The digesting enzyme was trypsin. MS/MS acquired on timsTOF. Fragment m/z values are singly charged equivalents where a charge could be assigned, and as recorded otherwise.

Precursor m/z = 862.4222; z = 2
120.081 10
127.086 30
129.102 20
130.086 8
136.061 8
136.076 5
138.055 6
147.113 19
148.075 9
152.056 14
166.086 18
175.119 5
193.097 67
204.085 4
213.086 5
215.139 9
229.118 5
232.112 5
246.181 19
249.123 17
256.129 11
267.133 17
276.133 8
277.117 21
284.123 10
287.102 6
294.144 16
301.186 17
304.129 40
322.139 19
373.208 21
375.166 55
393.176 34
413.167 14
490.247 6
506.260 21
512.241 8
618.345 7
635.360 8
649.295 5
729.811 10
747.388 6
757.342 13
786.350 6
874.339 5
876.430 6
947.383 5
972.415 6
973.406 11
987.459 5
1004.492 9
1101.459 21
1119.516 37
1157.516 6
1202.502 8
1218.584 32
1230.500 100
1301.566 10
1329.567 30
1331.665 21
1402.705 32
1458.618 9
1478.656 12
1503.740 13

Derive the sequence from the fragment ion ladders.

Given a precursor m/z of 862.4222 and a charge of 2+, the neutral mass equals 1722.830 Da.

y series (read from the C-terminus; start 19.018, water plus a proton):
y1 147.113: +128.095 = K
y2 246.181: +99.068 = V
y4 490.247: +244.066 = a gap that fits D + E (order open)
y5 618.345: +128.098 = K
y6 747.388: +129.043 = E
y7 876.430: +129.042 = E
y8 1004.492: +128.062 = Q
y9 1119.516: +115.024 = D
y10 1218.584: +99.068 = V
y11 1331.665: +113.081 = L/I
y12 1402.705: +71.040 = A
y13 1503.740: +101.035 = T
Spacing between the final y ion and MH+: 220.10 = Y with the terminal +57.02

The b series is read from the N-terminus and starts from a proton (1.007):
b ion 322.139: +321.132 = a stretch that the mass alone does not identify
b ion 393.176: +71.037 = A
b ion 506.260: +113.084 = L/I
b ion 1478.656: +972.396 = a stretch that the mass alone does not identify
(MH+ - H2O) less the final b ion: 227.17 = a gap that fits K + V (order open)

So far the sequence reads [+57.0215]-YTALVDQEEK(244.066 Da)VK, with masses in place of the unread parts. L is written for L/I.

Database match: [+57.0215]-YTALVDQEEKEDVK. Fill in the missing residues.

The gap of 244.066 is ED, calculated 244.070.
Total: 1722.831 Da calculated, 1722.830 Da from the precursor.

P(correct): 0.85
Explained peaks: y1-H2O at 129.102, y1-NH3 at 130.086, imm Y at 136.076, y1 at 147.113, a1 at 193.097, y2 at 246.181, a2 at 294.144, b2-H2O at 304.129, b2 at 322.139, b3-H2O at 375.166, b3 at 393.176, y4 at 490.247, b4 at 506.260, y5 at 618.345, y6 at 747.388, y7 at 876.430, y8-NH3 at 987.459, y8 at 1004.492, y9 at 1119.516, y10 at 1218.584, y11 at 1331.665, y12 at 1402.705, b12 at 1478.656, y13 at 1503.740